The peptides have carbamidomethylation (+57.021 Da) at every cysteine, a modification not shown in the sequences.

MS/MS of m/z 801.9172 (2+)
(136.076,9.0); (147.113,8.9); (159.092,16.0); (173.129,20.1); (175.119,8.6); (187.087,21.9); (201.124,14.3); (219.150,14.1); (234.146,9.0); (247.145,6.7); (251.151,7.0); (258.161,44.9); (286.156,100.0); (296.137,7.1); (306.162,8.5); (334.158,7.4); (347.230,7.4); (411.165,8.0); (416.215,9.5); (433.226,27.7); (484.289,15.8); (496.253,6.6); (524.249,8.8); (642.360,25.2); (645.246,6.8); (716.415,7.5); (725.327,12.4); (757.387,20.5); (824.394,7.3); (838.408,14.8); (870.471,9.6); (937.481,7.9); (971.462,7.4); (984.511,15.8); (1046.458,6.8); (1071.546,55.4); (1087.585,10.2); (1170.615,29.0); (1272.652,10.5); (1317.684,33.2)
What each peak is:
| m/z | ion |
|---|---|
| 147.113 | y1 |
| 234.146 | y2 |
| 347.230 | y3 |
| 484.289 | y4 |
| 642.360 | y6 |
| 757.387 | y7 |
| 870.471 | y8 |
| 984.511 | y9 |
| 1071.546 | y10 |
| 1170.615 | y11 |
| 1317.684 | y12 |
| 286.156 | b2 |
| 433.226 | b3 |
| 258.161 | a2 |
| 173.129 | internal IS-CO |
| 201.124 | internal IS |
| 219.150 | internal FV-CO |
| 247.145 | internal FV |
| 251.151 | internal HI |
| 296.137 | internal GTH |
| 306.162 | internal WF-CO |
| 334.158 | internal WF |
| 411.165 | internal DGTH |
| 159.092 | immonium W |
Ranking:
  VWFVSNIDGTHISK - confident, 99%
Mods: none; Error: -0.2 ppm; Matched intensity: 77%; Bond coverage: 11 of 13; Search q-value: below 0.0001; Stretches of unproven order: V1-W2, G9-T10

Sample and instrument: The sample was sourced from Zalophus californianus. Sample details: material: cerebrospinal fluid; setting: stranded animals in rehabilitation, collected post-mortem. Proteolysis: trypsin. Data were collected on Orbitrap Fusion Lumos.